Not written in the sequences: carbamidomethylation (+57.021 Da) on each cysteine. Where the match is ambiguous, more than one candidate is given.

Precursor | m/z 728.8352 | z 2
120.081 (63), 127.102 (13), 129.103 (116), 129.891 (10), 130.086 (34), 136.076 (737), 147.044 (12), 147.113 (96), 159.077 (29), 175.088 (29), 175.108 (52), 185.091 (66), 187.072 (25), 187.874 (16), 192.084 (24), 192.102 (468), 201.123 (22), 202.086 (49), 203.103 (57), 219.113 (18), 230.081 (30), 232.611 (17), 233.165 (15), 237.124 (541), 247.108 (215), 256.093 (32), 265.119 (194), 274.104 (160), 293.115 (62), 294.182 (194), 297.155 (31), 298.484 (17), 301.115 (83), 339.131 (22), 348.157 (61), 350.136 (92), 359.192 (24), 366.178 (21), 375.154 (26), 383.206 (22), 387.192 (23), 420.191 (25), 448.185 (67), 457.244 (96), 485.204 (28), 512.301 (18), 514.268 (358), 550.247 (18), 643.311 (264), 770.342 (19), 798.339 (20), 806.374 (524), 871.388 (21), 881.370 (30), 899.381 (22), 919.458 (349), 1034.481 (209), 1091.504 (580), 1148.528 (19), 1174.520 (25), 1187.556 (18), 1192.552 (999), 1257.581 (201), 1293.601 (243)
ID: YTTGDIYEGYFK 99%
Modified residues: none
Chemical formula: C69H93N13O22
Theoretical neutral mass: 1455.6558 Da
Precursor mass error: +0.0 ppm
Backbone bonds with an ion: 11 of 11
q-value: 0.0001
Observed mass: 1455.656 Da
Stretches of unproven order: none
Peak identities:
147.11	y1
294.18	y2
457.24	y3
514.27	y4
643.31	y5
806.37	y6
919.46	y7
1034.48	y8
1091.50	y9
1192.55	y10
1293.60	y11
265.12	b2
129.10	y1-H2O
130.09	y1-NH3
247.11	b2-H2O
348.16	b3-H2O
237.12	a2
159.08	int TG
175.11	int TT-CO
185.09	int TT-H2O
187.07	int EG
203.10	int TT
256.09	int TGD-H2O
274.10	int TGD
293.12	int YE
350.14	int YEG
375.15	int TTGD
387.19	int TGDI
120.08	Imm-F
136.08	Imm-Y

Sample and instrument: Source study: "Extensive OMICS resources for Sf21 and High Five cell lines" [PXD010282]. Organisms in this study: Spodoptera frugiperda and Trichoplusia ni. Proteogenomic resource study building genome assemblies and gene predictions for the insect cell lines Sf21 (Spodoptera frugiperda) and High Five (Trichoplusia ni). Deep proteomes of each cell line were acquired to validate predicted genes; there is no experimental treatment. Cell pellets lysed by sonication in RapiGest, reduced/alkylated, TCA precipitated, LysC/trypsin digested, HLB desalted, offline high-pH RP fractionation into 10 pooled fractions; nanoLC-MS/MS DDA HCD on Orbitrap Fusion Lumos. The sample: strain: High Five; material: cells; extract: tryptic peptides, high pH reversed-phase prefractionated; method: MaxQuant Andromeda peak list, HCD FTMS. Peptides were produced with trypsin as the protease. Where isotope peaks gave a fragment's charge, it was converted to its singly charged m/z.